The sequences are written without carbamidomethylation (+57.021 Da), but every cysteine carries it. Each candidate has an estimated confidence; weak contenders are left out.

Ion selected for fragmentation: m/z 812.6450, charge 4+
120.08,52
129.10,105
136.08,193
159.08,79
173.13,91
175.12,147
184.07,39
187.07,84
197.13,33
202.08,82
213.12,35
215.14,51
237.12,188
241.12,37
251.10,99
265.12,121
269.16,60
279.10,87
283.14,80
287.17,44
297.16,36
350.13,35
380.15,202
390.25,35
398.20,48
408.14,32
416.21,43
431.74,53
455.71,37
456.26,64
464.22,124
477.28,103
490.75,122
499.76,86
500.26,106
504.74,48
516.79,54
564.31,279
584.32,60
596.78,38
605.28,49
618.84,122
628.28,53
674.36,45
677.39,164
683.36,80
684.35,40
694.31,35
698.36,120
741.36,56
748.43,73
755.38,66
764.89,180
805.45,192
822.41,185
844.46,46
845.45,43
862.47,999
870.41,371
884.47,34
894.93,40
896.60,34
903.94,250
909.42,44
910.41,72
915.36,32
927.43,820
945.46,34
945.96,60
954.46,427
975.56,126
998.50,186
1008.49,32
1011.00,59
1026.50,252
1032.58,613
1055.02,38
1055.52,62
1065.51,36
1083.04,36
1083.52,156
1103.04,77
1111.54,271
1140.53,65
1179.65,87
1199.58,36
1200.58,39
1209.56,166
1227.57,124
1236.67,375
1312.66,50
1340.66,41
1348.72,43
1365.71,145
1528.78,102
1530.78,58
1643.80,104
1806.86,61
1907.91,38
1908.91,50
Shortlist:
#1 DALRQNGDGVGGSITYDYEGFGIGGAISSSKR [99%]
PTMs: none; Elemental formula: C138H215N41O50; Calculated monoisotopic mass: 3246.5541 Da; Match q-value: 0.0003; From protein: Outer membrane porin C (ompC, P06996); Species: Escherichia coli; Neutral mass: 3246.551 Da
Peak assignments:
120.08  immonium F
136.08  immonium Y
159.08  a2
175.12  y1
184.07  int(GGS-18)
187.07  b2
197.13  int(IT-18)
202.08  int(GGS)
215.14  int(IT)
237.12  int(TY-28)
251.10  int(YD-28)
265.12  int(TY)
279.10  int(YD)
350.13  int(YEG)
380.15  int(TYD)
390.25  y3
408.14  int(DYE)
431.74  y9(2+)
455.71  b9-17(2+)
456.26  b4
464.22  b9(2+)
477.28  y4
504.74  b10-18(2+)
516.79  y11(2+)
564.31  y5
584.32  b5
605.28  b13-18(2+)
618.84  y13(2+)
674.36  y14-18(2+)
677.39  y6
683.36  y14(2+)
698.36  b6
741.36  y22(3+)
748.43  y7
755.38  b7
764.89  y15(2+)
805.45  y8
822.41  y16(2+)
844.46  y9-18
845.45  y9-17
862.47  y9
870.41  b8
894.93  y17-18(2+)
903.94  y17(2+)
909.42  b9-18
910.41  b9-17
927.43  b9
945.46  y18-18(2+)
945.96  y18-18(2+) 13C
954.46  y18(2+)
975.56  y10
998.50  a10
1008.49  b10-18
1011.00  y19(2+)
1026.50  b10
1032.58  y11
1055.52  a11
1065.51  b11-18
1083.04  y21(2+)
1083.52  b11
1111.54  y22(2+)
1140.53  b12
1179.65  y12
1199.58  a13
1200.58  a13 13C
1209.56  b13-18
1227.57  b13
1236.67  y13
1312.66  a14
1340.66  b14
1365.71  y14
1528.78  y15
1643.80  y16
1806.86  y17
1907.91  y18
1908.91  y18 13C

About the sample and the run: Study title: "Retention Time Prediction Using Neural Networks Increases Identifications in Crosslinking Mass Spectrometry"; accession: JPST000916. In terms of species, the sample is from Escherichia coli. E. coli K-12 lysate SEC-fractionated, crosslinked with DSS, pooled, reduced/alkylated, LysC/trypsin digested, SCX and hSAX fractionated; nano-RP C18 50 cm LC, Q Exactive HF (or Fusion Lumos), top10 stepped-HCD, precursors z=3-6. Sample details: material: Fanconi anaemia monoubiquitin ligase complex; extract: SCX fractionation; fraction: SCX 25 to 28. For digestion, trypsin was used.